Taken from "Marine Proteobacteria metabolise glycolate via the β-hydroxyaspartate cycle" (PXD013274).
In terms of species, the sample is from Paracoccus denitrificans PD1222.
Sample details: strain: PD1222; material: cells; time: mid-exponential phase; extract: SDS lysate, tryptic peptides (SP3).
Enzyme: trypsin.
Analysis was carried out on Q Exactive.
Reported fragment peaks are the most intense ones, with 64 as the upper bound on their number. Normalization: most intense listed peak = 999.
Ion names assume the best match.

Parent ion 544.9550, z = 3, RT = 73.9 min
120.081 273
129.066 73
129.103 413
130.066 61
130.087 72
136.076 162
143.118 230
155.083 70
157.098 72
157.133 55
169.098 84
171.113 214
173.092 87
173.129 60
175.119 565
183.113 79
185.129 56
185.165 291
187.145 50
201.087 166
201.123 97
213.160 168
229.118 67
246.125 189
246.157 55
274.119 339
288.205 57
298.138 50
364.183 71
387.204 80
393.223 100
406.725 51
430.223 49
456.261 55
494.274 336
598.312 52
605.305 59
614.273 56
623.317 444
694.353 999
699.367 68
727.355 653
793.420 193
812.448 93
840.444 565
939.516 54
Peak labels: 120.081 immonium F, 143.118 internal VA-CO, 169.098 internal PA, 171.113 internal VA, 173.092 internal AE-CO, 175.119 y1, 185.165 internal LV-CO, 201.087 internal AE, 213.160 internal LV, 246.125 a2, 246.157 y2, 274.119 b2, 298.138 internal PAE, 364.183 b6^2, 393.223 y3, 430.223 b3, 494.274 y4, 598.312 b5, 605.305 y5-H2O, 623.317 y5, 694.353 y6, 699.367 a6, 727.355 b6, 793.420 y7, 812.448 a7, 840.444 b7, 939.516 b8
Leading candidate: LC[Carbamidomethyl]RPAELVAETFAR (almost certain)
Mods: carbamidomethylation on C2
Mass error: -1.3 ppm
Intensity explained: 79%
Backbone bonds with an ion: 11 of 13
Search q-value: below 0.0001